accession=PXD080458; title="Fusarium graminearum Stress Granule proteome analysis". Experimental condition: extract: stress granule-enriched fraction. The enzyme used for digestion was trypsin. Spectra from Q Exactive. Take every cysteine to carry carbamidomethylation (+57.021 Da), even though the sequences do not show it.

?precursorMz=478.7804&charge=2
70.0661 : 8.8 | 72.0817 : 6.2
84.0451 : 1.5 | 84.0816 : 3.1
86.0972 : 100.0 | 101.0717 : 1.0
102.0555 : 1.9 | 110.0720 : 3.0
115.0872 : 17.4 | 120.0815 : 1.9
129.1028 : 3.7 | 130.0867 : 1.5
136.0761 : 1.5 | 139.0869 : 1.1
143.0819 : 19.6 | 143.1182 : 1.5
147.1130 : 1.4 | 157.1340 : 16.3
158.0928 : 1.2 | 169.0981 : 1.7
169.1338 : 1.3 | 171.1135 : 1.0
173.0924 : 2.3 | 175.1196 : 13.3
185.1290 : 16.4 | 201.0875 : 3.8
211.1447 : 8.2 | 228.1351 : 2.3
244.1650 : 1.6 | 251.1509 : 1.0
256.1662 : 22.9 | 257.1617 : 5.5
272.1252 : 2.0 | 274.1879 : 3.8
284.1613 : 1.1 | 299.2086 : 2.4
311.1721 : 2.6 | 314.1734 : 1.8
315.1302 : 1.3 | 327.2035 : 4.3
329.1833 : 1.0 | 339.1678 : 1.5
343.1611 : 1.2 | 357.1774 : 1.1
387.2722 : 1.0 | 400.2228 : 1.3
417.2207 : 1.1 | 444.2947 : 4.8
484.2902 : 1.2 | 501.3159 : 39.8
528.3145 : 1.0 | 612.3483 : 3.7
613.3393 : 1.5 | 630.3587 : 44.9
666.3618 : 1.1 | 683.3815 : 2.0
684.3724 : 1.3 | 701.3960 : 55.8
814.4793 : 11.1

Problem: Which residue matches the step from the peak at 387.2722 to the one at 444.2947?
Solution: The peaks are 57.0225 apart, matching glycine (G) with residue mass 57.0215.

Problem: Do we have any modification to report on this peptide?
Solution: Negative.

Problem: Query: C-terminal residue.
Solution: Arginine [R].

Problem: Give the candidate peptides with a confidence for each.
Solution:
1. AALAEGGIVR (very strong)

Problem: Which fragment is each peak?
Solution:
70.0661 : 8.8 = ? | 72.0817 : 6.2 = V immonium
84.0451 : 1.5 = E-H2O immonium | 84.0816 : 3.1 = ?
86.0972 : 100.0 = L/I immonium | 101.0717 : 1.0 = ?
102.0555 : 1.9 = E immonium | 110.0720 : 3.0 = ?
115.0872 : 17.4 = a2+ | 120.0815 : 1.9 = ?
129.1028 : 3.7 = ? | 130.0867 : 1.5 = ?
136.0761 : 1.5 = ? | 139.0869 : 1.1 = ?
143.0819 : 19.6 = b2+ | 143.1182 : 1.5 = internal-GI-CO
147.1130 : 1.4 = ? | 157.1340 : 16.3 = internal-AL-CO
158.0928 : 1.2 = y1-NH3+ | 169.0981 : 1.7 = ?
169.1338 : 1.3 = ? | 171.1135 : 1.0 = internal-GI
173.0924 : 2.3 = internal-AE-CO | 175.1196 : 13.3 = y1+
185.1290 : 16.4 = internal-AL | 201.0875 : 3.8 = internal-AE
211.1447 : 8.2 = ? | 228.1351 : 2.3 = internal-GGI
244.1650 : 1.6 = ? | 251.1509 : 1.0 = ?
256.1662 : 22.9 = b3+ | 257.1617 : 5.5 = y2-NH3+
272.1252 : 2.0 = ? | 274.1879 : 3.8 = y2+
284.1613 : 1.1 = ? | 299.2086 : 2.4 = a4+
311.1721 : 2.6 = ? | 314.1734 : 1.8 = internal-LAE
315.1302 : 1.3 = internal-AEGG | 327.2035 : 4.3 = b4+
329.1833 : 1.0 = ? | 339.1678 : 1.5 = ?
343.1611 : 1.2 = ? | 357.1774 : 1.1 = internal-EGGI
387.2722 : 1.0 = y3+ | 400.2228 : 1.3 = ?
417.2207 : 1.1 = ? | 444.2947 : 4.8 = y4+
484.2902 : 1.2 = y5-NH3+ | 501.3159 : 39.8 = y5+
528.3145 : 1.0 = ? | 612.3483 : 3.7 = y6-H2O+
613.3393 : 1.5 = ? | 630.3587 : 44.9 = y6+
666.3618 : 1.1 = ? | 683.3815 : 2.0 = ?
684.3724 : 1.3 = y7-NH3+ | 701.3960 : 55.8 = y7+
814.4793 : 11.1 = y8+

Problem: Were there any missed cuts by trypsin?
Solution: Missed cleavages: none.

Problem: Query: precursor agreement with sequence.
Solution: That is an error of +1.2 ppm, since the calculated m/z is 478.7798.

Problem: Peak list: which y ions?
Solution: y1, y2, y3, y4, y5, y6, y7 and y8.